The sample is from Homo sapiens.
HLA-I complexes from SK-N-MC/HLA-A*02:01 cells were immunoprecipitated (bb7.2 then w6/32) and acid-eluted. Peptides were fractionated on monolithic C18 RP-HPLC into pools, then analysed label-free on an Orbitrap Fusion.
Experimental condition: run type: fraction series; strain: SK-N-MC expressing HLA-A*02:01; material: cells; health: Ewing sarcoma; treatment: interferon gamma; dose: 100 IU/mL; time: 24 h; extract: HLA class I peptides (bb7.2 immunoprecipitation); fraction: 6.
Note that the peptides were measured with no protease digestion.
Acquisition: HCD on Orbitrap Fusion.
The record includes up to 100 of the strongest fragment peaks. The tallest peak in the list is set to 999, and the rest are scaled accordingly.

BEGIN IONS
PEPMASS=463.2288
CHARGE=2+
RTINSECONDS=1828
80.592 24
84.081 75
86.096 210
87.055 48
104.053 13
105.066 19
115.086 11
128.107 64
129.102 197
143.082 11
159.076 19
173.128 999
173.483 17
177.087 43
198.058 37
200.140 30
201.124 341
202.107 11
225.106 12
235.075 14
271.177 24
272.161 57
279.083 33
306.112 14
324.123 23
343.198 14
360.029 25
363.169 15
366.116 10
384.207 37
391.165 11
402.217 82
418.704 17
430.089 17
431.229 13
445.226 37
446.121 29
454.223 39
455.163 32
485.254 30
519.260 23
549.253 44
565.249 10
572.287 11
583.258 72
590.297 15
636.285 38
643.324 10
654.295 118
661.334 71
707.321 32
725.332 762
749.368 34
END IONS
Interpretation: SIAAKMM[+15.9949]SA [0.98]
Modified residues: oxidation on M7
Molecular formula: C37H68N10O13S2
Matched intensity: 83%
Bond coverage: 7 of 8
Measured neutral mass: 924.443 Da
Order not fixed by the main ion series: S1-I2
Fragment matches:
y2	177.087
y3	324.123
y4	455.163
y5	583.258
y6	654.295
y7	725.332
y7(2+)	363.169
b2	201.124
b3	272.161
b4	343.198
b7	749.368
b8(2+)	418.704
y2-H2O	159.076
y3-H2O	306.112
y4-CH4SO	391.165
y5-CH4SO	519.260
y5-H2O	565.249
y6-CH4SO	590.297
y6-H2O	636.285
y7-CH4SO	661.334
y7-H2O	707.321
a2	173.128
precursor-CH4SO(2+)	431.229
precursor-H2O(2+)	454.223
AA-CO internal	115.086
AA internal	143.082
AK internal	200.140
M[+15.9949]S internal	235.075
AAK internal	271.177
MM[+15.9949] internal	279.083
MM[+15.9949]S internal	366.116
AAKM internal	402.217
immonium K-NH3	84.081
immonium L/I	86.096
immonium M	104.053